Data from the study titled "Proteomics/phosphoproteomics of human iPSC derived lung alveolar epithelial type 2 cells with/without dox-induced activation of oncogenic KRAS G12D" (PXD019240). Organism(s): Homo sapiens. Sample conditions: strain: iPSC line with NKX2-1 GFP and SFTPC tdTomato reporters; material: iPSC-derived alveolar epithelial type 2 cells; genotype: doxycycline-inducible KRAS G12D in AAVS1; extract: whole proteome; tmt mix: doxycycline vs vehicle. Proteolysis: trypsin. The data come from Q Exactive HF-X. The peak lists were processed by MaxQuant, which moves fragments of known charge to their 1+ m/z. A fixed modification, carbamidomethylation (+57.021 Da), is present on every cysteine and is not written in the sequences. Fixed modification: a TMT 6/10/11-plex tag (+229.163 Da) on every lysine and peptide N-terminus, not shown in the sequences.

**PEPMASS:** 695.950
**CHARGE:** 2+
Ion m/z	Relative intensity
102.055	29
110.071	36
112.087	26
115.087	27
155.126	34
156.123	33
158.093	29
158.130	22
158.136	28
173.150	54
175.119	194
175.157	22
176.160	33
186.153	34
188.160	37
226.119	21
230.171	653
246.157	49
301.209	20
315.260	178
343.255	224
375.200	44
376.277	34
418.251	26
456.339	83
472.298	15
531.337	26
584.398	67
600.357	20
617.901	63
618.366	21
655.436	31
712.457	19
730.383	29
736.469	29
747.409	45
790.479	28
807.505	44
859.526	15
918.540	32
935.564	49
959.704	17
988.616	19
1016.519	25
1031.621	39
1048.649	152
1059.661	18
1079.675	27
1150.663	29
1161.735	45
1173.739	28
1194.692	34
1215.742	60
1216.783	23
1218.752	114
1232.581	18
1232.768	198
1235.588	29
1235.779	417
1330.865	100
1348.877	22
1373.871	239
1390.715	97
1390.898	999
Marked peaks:
mz,ion
175.119,y_1 +R
736.469,y_4 +GFK
807.505,y_5 +A
935.564,y_6 +Q
1048.649,y_7 +L
343.255,b_1 +I
456.339,b_2 +L
584.398,b_3 +Q
655.436,b_4 +A
712.457,b_5 +G
859.526,b_6 +F
1216.783,b_7 +K
158.093,y_1-NH3
790.479,y_5-NH3
918.540,y_6-NH3
1031.621,y_7-NH3
315.260,a_1
1390.898,prec
112.087,immonium R-NH3
230.171,intact tag
Rank 1: ILQAGFKR
Match confidence: confident
Molecular formula: C59[13C]8H113N15[15N]2O14; Theoretical neutral mass: 1389.8862 Da; Backbone bonds with an ion: 7 of 7; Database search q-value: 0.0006; Protein: Microtubule-associated protein RP/EB family member 1 (MAPRE1, Q15691); Organism: Homo sapiens; Measured neutral mass: 1389.885 Da; Residues whose order the peaks leave open: none